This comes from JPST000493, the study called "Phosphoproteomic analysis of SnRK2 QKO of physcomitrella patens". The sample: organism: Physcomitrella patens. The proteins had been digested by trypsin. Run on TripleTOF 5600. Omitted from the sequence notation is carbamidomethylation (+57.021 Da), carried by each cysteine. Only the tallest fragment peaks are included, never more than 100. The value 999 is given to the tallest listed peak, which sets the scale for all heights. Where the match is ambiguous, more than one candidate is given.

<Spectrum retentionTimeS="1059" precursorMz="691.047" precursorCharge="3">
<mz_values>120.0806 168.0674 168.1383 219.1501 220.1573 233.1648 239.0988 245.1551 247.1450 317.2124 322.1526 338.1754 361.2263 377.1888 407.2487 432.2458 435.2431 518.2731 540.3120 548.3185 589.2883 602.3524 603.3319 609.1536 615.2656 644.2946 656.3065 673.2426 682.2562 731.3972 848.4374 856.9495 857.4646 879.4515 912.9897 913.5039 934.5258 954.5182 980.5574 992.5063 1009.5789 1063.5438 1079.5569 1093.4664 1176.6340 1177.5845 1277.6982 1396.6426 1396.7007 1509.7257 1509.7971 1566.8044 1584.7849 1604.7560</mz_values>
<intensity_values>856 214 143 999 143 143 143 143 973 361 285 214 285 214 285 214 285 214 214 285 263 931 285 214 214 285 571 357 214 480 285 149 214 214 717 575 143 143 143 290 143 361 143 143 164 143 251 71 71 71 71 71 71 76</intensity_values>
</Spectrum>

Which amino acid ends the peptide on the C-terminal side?
Lysine [K].

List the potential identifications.
FVLPSHLTLANFEGLDLGK 0.99

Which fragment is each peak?
317.2124 (y3+), 432.2458 (y4+), 602.3524 (y6+), 731.3972 (y7+), 992.5063 (y9+), 1063.5438 (y10+), 1176.6340 (y11+), 1277.6982 (y12+), 912.9897 (y17++), 247.1450 (b2+), 540.3120 (b10++), 1509.7971 (b14-NH3+), 219.1501 (a2+), 322.1526 (internal PSH), 120.0806 (imm. F)

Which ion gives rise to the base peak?
m/z 219.1501 is labelled a2+, which refers to the first 2 residues (FV), charge 1+, minus CO.

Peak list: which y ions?
y3, y4, y6, y7, y9, y10, y11, y12 and y17.

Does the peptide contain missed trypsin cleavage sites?
None were missed.